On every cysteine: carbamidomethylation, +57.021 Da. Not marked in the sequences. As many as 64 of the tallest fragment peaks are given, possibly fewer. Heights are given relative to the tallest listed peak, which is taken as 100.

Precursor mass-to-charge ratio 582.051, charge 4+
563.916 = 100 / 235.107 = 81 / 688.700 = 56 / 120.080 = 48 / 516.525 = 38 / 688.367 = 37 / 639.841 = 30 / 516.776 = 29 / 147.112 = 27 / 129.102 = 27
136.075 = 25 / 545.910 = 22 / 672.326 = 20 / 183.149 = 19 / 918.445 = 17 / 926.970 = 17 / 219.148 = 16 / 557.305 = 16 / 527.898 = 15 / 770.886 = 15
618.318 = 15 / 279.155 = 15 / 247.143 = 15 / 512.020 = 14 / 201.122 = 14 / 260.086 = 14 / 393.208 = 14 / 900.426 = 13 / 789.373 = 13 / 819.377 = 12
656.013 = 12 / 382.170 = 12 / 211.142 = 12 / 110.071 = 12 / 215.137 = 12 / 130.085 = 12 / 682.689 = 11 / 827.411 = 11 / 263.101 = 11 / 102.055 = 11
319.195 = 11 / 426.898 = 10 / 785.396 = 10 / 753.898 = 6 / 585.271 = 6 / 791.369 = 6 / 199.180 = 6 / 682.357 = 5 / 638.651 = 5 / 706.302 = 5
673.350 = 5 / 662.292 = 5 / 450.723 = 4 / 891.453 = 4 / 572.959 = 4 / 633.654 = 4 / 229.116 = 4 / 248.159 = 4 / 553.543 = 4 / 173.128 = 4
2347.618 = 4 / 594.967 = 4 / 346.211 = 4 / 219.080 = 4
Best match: DFPIAKGERQSPVDIDTHTAK
Confidence: very high
Mods: none
Molecular formula: C101H161N29O34
Intensity explained: 57%
Cleavages seen: 11 of 20
From protein: Carbonic anhydrase 2 (CA2, P00918)
Position in protein: 19-39
Ion assignments:
  147.112 y1
  319.195 y3
  557.305 y5
  279.155 y5++
  672.326 y6
  785.396 y7
  393.208 y7++
  900.426 y8
  450.723 y8++
  827.411 y15++
  891.453 y16++
  926.970 y17++
  618.318 y17+++
  656.013 y18+++
  688.367 y19+++
  516.525 y19++++
  263.101 b2
  770.886 b14++
  129.102 y1-H2O
  130.085 y1-NH3
  201.122 y2-NH3
  918.445 y17-NH3++
  235.107 a2
  102.055 imm E
  110.071 imm H
  120.080 imm F
  516.776 y19++++ isotope
  688.700 y19+++ isotope

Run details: Species: Homo sapiens. Recorded for this sample: material: colorectal tissue, microdissected cells (FFPE); clinical group: normal mucosa. Proteins were cut into peptides with trypsin. Acquired with HCD fragmentation.